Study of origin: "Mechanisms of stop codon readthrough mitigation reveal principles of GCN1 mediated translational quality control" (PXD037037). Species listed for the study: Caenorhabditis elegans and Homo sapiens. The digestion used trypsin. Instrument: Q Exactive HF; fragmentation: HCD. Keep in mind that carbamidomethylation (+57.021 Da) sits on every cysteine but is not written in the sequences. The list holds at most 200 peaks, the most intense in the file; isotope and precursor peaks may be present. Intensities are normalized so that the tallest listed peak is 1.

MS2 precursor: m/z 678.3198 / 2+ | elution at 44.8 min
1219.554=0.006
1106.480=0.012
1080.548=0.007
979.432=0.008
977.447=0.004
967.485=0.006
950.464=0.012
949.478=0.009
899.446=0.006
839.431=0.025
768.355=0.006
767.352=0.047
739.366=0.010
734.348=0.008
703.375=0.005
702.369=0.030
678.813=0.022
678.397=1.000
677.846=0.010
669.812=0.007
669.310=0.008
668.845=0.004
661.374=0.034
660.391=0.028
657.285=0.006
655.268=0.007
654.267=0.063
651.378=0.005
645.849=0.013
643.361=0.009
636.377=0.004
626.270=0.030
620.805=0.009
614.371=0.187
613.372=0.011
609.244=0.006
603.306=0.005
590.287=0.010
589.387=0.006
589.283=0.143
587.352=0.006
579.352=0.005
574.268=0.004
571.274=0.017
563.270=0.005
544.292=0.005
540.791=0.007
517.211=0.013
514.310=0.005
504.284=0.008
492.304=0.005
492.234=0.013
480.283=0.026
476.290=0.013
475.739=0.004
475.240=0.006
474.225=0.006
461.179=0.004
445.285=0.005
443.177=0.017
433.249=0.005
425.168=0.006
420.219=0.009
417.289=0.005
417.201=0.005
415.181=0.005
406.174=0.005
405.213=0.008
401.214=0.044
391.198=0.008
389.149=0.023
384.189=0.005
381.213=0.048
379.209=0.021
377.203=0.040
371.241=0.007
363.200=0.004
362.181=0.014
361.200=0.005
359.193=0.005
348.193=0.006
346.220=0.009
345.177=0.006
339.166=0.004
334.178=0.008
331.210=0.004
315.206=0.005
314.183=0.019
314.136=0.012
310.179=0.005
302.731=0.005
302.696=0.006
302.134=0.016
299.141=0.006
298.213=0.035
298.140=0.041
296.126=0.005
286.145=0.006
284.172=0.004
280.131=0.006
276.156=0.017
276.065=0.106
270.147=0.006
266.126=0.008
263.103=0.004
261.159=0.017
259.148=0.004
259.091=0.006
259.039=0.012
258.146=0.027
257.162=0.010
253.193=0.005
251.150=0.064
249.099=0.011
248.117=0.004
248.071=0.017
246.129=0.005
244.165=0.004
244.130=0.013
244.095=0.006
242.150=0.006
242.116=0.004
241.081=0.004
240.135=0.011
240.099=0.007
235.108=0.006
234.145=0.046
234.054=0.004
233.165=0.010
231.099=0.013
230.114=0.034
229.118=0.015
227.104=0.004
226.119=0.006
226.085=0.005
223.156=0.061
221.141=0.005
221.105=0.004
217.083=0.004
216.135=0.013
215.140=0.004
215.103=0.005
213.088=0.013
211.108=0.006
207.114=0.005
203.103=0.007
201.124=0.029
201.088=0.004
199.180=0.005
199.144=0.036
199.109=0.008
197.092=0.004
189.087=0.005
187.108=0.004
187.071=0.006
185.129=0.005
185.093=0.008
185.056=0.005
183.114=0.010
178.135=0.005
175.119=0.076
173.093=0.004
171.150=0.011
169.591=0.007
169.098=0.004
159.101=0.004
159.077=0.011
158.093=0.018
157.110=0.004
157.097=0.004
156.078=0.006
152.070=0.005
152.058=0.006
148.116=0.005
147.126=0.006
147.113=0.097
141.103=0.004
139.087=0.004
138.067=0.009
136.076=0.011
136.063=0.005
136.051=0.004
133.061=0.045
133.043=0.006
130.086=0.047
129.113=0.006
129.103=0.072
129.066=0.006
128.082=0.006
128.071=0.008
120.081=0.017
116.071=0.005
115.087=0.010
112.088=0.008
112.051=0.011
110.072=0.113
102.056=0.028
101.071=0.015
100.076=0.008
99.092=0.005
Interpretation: DCIQHIPDTEK
Certainty: high
Chemical formula: C56H90N16O21S; Theoretical neutral mass: 1354.6187 Da; Precursor error: +4.7 ppm; Share of listed intensity explained: 30%; Bond coverage: 10 of 10; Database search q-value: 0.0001; Protein's organism: Caenorhabditis elegans; Precursor neutral mass: 1354.625 Da; Stretches of unproven order: none
Labelled peaks: 147.113 y1, 276.156 y2, 377.203 y3, 492.234 y4, 589.283 y5, 702.369 y6, 839.431 y7, 420.219 y7^2, 967.485 y8, 540.791 y9^2, 620.805 y10^2, 276.065 b2, 389.149 b3, 517.211 b4, 654.267 b5, 767.352 b6, 979.432 b8, 129.103 y1-H2O, 130.086 y1-NH3, 258.146 y2-H2O, 359.193 y3-H2O, 474.225 y4-H2O, 571.274 y5-H2O, 286.145 y5-H2O^2, 949.478 y8-H2O, 950.464 y8-NH3, 475.240 y8-H2O^2, 248.071 a2, 626.270 a5, 669.310 precursor-H2O^2, 296.126 internal-PDT-H2O, 314.136 internal-PDT, 379.209 internal-IQH, 443.177 internal-PDTE, 101.071 imm Q, 102.056 imm E, 110.072 imm H, 133.043 imm C(cam), 148.116 y1+i, 259.148 y2-H2O+i, 475.739 y8-H2O^2+i, 590.287 y5+i, 655.268 b5+i, 669.812 precursor-H2O^2+i, 703.375 y6+i, 768.355 b6+i